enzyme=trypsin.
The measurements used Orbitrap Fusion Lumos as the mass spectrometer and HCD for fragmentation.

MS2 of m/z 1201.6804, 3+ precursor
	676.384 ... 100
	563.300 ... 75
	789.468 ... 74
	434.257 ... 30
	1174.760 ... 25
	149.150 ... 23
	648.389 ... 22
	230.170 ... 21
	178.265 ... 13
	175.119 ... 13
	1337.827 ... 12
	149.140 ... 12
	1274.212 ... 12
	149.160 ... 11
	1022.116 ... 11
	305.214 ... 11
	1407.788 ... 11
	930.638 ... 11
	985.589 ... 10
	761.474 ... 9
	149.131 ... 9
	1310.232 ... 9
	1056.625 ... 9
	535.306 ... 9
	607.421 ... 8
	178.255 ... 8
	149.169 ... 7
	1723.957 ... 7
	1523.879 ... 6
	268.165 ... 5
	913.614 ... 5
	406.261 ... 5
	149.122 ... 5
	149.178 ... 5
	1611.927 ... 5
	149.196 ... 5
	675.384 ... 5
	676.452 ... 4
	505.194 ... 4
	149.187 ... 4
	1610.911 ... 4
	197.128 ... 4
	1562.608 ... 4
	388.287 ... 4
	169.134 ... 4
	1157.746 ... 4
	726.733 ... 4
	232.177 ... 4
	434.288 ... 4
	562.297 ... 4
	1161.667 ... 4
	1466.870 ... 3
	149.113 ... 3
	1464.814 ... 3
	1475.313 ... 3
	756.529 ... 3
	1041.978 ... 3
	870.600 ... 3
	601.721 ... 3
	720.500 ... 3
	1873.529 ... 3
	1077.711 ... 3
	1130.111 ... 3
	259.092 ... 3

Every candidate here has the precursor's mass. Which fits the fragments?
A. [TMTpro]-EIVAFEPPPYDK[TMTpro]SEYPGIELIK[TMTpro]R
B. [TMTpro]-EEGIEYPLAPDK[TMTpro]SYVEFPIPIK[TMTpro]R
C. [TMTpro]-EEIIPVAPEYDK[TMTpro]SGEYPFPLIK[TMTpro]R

Answer: C

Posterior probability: 99%
Annotated peaks: b3 (676.384), b2 (563.300), b4 (789.468), b1 (434.257), y7 (1174.760), a3 (648.389), y1 (175.119), y8 (1337.827), y16^2+ (1274.212), y12^2+ (1022.116), tag ion (305.214), y19^2+ (1407.788), y5 (930.638), b6 (985.589), a4 (761.474), b7 (1056.625), a2 (535.306), y2 (607.421), y10 (1523.879), int. PVA (268.165), y5-17 (913.614), a1 (406.261), y11 M+1 (1611.927), int. PEYD (505.194), y11 (1610.911), int. PV (197.128), int. PV-28 (169.134), y7-17 (1157.746), y9 (1466.870), int. PLIK[TMTpro] (756.529), y3 (720.500), y6 (1077.711)